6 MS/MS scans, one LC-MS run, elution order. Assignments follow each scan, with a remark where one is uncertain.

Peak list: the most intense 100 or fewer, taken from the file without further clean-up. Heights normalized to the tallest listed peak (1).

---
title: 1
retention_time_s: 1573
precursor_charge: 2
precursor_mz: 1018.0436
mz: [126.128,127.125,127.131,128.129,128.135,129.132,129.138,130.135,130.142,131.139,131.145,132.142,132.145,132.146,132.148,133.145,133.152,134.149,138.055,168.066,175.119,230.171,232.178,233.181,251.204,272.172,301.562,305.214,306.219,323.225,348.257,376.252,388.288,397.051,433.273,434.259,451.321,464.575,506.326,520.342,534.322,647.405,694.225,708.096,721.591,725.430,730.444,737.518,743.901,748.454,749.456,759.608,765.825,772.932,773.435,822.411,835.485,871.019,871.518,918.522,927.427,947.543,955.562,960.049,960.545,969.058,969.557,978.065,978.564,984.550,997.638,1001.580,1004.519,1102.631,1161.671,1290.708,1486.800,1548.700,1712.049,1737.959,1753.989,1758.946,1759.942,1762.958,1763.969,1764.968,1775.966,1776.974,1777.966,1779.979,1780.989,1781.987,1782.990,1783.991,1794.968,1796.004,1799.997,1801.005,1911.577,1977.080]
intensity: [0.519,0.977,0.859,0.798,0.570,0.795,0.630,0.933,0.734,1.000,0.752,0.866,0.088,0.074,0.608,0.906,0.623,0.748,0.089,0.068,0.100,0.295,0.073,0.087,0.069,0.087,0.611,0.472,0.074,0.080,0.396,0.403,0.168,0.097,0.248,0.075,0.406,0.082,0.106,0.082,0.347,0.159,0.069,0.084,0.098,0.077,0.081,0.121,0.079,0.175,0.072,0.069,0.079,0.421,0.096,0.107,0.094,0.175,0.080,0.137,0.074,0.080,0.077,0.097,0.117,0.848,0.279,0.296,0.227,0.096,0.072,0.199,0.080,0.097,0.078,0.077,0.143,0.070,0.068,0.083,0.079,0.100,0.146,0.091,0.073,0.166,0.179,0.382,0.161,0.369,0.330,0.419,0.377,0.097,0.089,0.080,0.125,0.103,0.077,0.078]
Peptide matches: {"[TMTpro]-AGTITSTPNRNS[Phospho]K[TMTpro]": "high"}
Peak labels:
126.128 reporter
127.125 reporter
127.131 reporter
128.129 reporter
128.135 reporter
129.132 reporter
129.138 reporter
130.135 reporter
130.142 reporter
131.139 reporter
131.145 reporter
132.142 reporter
132.145 reporter
132.146 reporter
132.148 reporter
133.145 reporter
133.152 reporter
134.149 reporter
305.214 intact tag
306.219 intact tag M+1
348.257 a1
376.252 b1
433.273 b2
451.321 y1
506.326 a3
520.342 y2-H3PO4
534.322 b3
647.405 b4
730.444 b5-H2O
743.901 b12-H3PO4++
748.454 b5
749.456 b5 M+1
835.485 b6
918.522 b7-H2O
969.058 precursor-H3PO4++
969.557 precursor-H3PO4++ M+1
1001.580 y6-H3PO4
1102.631 y7-H3PO4
1290.708 y9-H3PO4
1486.800 b12-H3PO4

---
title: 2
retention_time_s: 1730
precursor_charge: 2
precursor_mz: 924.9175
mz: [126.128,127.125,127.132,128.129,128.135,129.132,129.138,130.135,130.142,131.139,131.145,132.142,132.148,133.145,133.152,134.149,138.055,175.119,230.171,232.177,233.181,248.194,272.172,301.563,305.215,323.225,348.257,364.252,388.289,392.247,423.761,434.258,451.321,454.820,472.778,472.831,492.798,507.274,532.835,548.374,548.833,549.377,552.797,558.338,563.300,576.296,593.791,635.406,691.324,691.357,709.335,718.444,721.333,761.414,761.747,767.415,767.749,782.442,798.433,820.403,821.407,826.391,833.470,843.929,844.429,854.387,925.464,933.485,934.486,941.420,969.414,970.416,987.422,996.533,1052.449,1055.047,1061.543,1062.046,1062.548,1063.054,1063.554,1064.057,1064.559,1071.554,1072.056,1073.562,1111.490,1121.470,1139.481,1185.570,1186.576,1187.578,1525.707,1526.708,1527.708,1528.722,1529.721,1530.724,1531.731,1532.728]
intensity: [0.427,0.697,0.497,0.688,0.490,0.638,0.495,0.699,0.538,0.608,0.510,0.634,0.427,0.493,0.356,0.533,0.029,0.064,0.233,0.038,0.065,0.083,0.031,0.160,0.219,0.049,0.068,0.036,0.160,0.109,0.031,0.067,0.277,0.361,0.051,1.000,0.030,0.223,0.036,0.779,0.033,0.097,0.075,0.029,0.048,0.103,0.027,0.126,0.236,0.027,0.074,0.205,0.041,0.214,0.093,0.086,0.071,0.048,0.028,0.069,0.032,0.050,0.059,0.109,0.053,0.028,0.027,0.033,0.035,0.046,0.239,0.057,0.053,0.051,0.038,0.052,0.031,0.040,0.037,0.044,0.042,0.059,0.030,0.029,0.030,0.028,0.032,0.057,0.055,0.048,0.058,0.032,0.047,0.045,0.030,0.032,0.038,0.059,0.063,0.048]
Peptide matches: {"[TMTpro]-SDS[Phospho]DYDM[Oxidation]SPK[TMTpro]": "high"}
Peak labels:
126.128 reporter
127.125 reporter
127.132 reporter
128.129 reporter
128.135 reporter
129.132 reporter
129.138 reporter
130.135 reporter
130.142 reporter
131.139 reporter
131.145 reporter
132.142 reporter
132.148 reporter
133.145 reporter
133.152 reporter
134.149 reporter
305.215 intact tag
364.252 a1
392.247 b1
451.321 y1
507.274 b2
548.374 y2
549.377 y2 M+1
576.296 b3-H3PO4
635.406 y3
691.324 b4-H3PO4
718.444 y4-CH4SO
782.442 y4
833.470 y5-CH4SO
854.387 b5-H3PO4
969.414 b6-H3PO4
970.416 b6-H3PO4 M+1
996.533 y6-CH4SO

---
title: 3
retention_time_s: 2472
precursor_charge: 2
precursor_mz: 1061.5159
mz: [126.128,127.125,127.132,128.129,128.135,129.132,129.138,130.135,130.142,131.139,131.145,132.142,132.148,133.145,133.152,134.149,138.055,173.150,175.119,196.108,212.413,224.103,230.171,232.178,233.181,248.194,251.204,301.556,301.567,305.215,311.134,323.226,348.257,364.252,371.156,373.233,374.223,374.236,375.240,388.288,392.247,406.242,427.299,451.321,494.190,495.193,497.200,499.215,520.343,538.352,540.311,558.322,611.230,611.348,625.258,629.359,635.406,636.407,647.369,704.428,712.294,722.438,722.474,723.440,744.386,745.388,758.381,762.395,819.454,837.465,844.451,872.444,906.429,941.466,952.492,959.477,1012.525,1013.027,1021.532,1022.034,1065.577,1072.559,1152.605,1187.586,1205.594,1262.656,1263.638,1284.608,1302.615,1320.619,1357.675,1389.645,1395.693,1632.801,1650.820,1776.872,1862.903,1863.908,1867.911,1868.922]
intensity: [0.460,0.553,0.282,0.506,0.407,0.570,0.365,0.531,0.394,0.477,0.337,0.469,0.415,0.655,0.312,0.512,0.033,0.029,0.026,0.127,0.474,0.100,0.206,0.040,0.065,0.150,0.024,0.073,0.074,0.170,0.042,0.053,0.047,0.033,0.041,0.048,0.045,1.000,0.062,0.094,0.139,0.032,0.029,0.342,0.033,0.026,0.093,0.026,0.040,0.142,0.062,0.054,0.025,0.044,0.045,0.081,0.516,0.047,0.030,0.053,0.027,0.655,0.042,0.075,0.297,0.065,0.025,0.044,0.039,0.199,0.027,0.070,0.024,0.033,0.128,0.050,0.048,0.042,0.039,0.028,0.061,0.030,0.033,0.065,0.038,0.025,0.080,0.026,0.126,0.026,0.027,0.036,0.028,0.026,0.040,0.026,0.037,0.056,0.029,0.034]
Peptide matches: {"[TMTpro]-S[Phospho]PSADQSLDDSPSK[TMTpro]": "fairly high", "[TMTpro]-SPS[Phospho]ADQSLDDSPSK[TMTpro]": "very low"}
The doubt is over which residue is modified.
Peak labels, taking the likeliest candidate:
126.128 reporter
127.125 reporter
127.132 reporter
128.129 reporter
128.135 reporter
129.132 reporter
129.138 reporter
130.135 reporter
130.142 reporter
131.139 reporter
131.145 reporter
132.142 reporter
132.148 reporter
133.145 reporter
133.152 reporter
134.149 reporter
305.215 intact tag
371.156 int(PSAD)
451.321 y1
499.215 int(PSADQ)
520.343 y2-H2O
538.352 y2
558.322 b3-H3PO4
629.359 b4-H3PO4
635.406 y3
636.407 y3 M+1
704.428 y4-H2O
722.438 y4
723.440 y4 M+1
744.386 b5-H3PO4
745.388 b5-H3PO4 M+1
819.454 y5-H2O
837.465 y5
872.444 b6-H3PO4
952.492 y6
959.477 b7-H3PO4
1012.525 precursor-H3PO4++
1013.027 precursor-H3PO4++ M+1
1065.577 y7
1072.559 b8-H3PO4
1152.605 y8
1187.586 b9-H3PO4
1262.656 y9-H2O
1263.638 y9-NH3
1302.615 b10-H3PO4
1389.645 b11-H3PO4
1395.693 y10
1632.801 y13-H2O
1650.820 y13

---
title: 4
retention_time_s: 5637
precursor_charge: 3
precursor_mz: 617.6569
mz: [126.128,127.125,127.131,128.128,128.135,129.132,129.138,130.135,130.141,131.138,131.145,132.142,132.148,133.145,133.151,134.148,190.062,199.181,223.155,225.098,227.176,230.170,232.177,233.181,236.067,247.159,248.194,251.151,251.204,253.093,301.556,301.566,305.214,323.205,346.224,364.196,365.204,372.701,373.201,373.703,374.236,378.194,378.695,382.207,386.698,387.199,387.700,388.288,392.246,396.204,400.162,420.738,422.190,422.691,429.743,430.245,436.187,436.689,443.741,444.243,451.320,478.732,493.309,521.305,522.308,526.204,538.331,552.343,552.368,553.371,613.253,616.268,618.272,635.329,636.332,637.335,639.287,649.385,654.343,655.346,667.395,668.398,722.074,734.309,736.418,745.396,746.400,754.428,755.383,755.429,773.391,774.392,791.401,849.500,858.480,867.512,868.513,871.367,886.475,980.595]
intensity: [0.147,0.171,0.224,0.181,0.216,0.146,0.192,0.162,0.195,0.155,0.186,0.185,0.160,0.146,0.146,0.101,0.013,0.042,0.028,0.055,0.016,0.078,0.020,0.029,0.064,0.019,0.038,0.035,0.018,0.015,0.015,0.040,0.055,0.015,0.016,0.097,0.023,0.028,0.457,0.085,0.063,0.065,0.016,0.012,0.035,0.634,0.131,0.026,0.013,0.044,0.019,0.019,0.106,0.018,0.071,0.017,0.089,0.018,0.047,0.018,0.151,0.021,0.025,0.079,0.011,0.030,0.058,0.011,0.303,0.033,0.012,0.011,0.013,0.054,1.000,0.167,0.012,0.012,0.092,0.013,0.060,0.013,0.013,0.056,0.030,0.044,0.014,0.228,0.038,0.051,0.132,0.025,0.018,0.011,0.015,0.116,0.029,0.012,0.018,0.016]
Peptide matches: {"[TMTpro]-S[Phospho]FDHLISDTK[TMTpro]": "high"}
Peak labels:
126.128 reporter
127.125 reporter
127.131 reporter
128.128 reporter
128.135 reporter
129.132 reporter
129.138 reporter
130.135 reporter
130.141 reporter
131.138 reporter
131.145 reporter
132.142 reporter
132.148 reporter
133.145 reporter
133.151 reporter
134.148 reporter
199.181 int(LI-CO)
223.155 int(HL-CO)
225.098 int(DH-CO)
227.176 int(LI)
251.151 int(HL)
253.093 int(DH)
305.214 intact tag
387.199 b4-H3PO4++
387.700 b4-H3PO4++ M+1
400.162 int(FDH)
436.187 b4++
436.689 b4++ M+1
443.741 b5-H3PO4++
444.243 b5-H3PO4++ M+1
451.320 y1
521.305 b2-H3PO4
522.308 b2-H3PO4 M+1
552.368 y2
553.371 y2 M+1
636.332 b3-H3PO4
637.335 b3-H3PO4 M+1
649.385 y3-H2O
667.395 y3
668.398 y3 M+1
734.309 b3
736.418 y4-H2O
754.428 y4
755.429 y4 M+1
773.391 b4-H3PO4
774.392 b4-H3PO4 M+1
849.500 y5-H2O
867.512 y5
868.513 y5 M+1
871.367 b4
886.475 b5-H3PO4
980.595 y6

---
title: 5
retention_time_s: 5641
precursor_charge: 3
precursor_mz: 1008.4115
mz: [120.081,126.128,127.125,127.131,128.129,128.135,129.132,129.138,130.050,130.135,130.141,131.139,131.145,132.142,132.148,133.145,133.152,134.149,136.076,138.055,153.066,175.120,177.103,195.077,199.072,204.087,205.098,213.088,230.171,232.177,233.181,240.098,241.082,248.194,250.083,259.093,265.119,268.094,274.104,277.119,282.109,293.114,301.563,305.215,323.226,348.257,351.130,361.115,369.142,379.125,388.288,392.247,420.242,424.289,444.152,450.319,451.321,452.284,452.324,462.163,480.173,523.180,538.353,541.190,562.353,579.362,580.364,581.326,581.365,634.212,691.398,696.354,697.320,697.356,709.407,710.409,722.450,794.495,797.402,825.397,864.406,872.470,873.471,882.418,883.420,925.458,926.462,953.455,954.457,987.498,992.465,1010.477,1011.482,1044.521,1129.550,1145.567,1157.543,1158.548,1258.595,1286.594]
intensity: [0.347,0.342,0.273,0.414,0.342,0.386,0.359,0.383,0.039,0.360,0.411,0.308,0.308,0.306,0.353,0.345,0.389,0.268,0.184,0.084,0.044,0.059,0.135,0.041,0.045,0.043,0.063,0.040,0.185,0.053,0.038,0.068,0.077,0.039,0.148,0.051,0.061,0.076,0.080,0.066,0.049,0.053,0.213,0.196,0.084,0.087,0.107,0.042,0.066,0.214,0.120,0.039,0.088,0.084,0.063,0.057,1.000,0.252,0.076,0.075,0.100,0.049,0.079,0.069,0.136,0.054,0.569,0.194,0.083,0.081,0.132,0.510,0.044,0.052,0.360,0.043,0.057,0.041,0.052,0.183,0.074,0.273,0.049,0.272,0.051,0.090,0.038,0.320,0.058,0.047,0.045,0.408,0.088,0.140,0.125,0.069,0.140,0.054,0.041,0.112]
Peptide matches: {"[TMTpro]-FEDEGAGFEES[Phospho]S[Phospho]ETGDYEEK[TMTpro]": "fairly high"}
Peak labels:
120.081 imm F
126.128 reporter
127.125 reporter
127.131 reporter
128.129 reporter
128.135 reporter
129.132 reporter
129.138 reporter
130.135 reporter
130.141 reporter
131.139 reporter
131.145 reporter
132.142 reporter
132.148 reporter
133.145 reporter
133.152 reporter
134.149 reporter
136.076 imm Y
177.103 int(GF-CO)
205.098 int(GF)
241.082 int(EE-H2O)
259.093 int(EE)
265.119 int(YE-CO)
274.104 int(TGD)
277.119 int(FE)
293.114 int(YE)
305.215 intact tag
424.289 a1
451.321 y1
452.284 b1
452.324 y1 M+1
562.353 y2-H2O
580.364 y2
581.326 b2
581.365 y2 M+1
691.398 y3-H2O
696.354 b3
697.356 b3 M+1
709.407 y3
710.409 y3 M+1
797.402 a4
825.397 b4
864.406 b5-H2O
872.470 y4
873.471 y4 M+1
882.418 b5
883.420 b5 M+1
925.458 a6
926.462 a6 M+1
953.455 b6
954.457 b6 M+1
987.498 y5
992.465 b7-H2O
1010.477 b7
1011.482 b7 M+1
1044.521 y6
1129.550 a8
1145.567 y7
1157.543 b8
1158.548 b8 M+1
1258.595 a9
1286.594 b9

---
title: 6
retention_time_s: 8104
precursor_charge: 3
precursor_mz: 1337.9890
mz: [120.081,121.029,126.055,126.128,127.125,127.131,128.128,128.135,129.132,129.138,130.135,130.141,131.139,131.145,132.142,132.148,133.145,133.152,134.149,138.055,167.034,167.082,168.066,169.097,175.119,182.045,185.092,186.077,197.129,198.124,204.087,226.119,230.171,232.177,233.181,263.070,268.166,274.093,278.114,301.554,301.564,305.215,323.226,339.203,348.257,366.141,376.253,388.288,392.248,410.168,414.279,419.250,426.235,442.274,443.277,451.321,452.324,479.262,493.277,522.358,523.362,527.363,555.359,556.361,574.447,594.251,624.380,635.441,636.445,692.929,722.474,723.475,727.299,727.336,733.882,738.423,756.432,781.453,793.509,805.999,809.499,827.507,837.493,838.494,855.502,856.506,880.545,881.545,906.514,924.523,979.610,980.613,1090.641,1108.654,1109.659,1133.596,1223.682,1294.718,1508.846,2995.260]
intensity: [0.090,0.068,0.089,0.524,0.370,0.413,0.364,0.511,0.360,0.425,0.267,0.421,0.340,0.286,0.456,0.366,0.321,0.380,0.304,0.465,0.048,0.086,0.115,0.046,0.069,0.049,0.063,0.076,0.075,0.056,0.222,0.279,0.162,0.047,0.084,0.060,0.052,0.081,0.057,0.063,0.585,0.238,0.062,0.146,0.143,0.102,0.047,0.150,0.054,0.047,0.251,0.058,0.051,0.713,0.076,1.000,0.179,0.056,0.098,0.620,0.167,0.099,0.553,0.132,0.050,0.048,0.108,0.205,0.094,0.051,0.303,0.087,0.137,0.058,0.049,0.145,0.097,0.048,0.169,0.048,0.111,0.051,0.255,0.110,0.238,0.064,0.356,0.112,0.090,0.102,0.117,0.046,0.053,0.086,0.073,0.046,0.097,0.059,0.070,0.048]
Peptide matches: {"[TMTpro]-HLSNVS[Phospho]STGSIDMVDS[Phospho]PQLATLADEVSASLAK[TMTpro]": "very low", "[TMTpro]-HLSNVSS[Phospho]TGSIDMVDS[Phospho]PQLATLADEVSASLAK[TMTpro]": "very low", "[TMTpro]-HLSNVSSTGS[Phospho]IDMVDS[Phospho]PQLATLADEVSASLAK[TMTpro]": "very low", "[TMTpro]-HLSNVSST[Phospho]GSIDMVDS[Phospho]PQLATLADEVSASLAK[TMTpro]": "very low"}
The doubt is over which residue is modified.
Peak labels, taking the likeliest candidate:
126.128 reporter
127.125 reporter
127.131 reporter
128.128 reporter
128.135 reporter
129.132 reporter
129.138 reporter
130.135 reporter
130.141 reporter
131.139 reporter
131.145 reporter
132.142 reporter
132.148 reporter
133.145 reporter
133.152 reporter
134.149 reporter
198.124 int(PQ-CO)
226.119 int(PQ)
305.215 intact tag
339.203 int(PQL)
414.279 a1
419.250 b5-H2O++
442.274 b1
443.277 b1 M+1
451.321 y1
452.324 y1 M+1
522.358 y2
523.362 y2 M+1
527.363 a2
555.359 b2
556.361 b2 M+1
624.380 b3-H2O
635.441 y3
636.445 y3 M+1
722.474 y4
723.475 y4 M+1
738.423 b4-H2O
756.432 b4
793.509 y5
827.507 a5
837.493 b5-H2O
838.494 b5-H2O M+1
855.502 b5
856.506 b5 M+1
880.545 y6
881.545 y6 M+1
924.523 b6-H3PO4
979.610 y7
980.613 y7 M+1
1090.641 y8-H2O
1108.654 y8
1109.659 y8 M+1
1223.682 y9
1294.718 y10
1508.846 y12

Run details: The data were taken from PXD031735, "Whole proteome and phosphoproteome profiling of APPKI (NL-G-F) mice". Source organism: Mus musculus. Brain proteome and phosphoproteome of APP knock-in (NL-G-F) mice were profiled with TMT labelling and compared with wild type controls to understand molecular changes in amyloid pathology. Brains lysed, digested, labeled with 16 TMT tags and pooled; basic pH RP fractionation, 95% phosphopeptide enrichment and 5% whole proteome; nano-LC 2.5 h (proteome) or 4 h (phospho) gradient on Q Exactive HF. Recorded for this sample: material: brain. The protein sample was treated with trypsin for digestion. The spectra come from Q Exactive HF, and fragmentation was by HCD.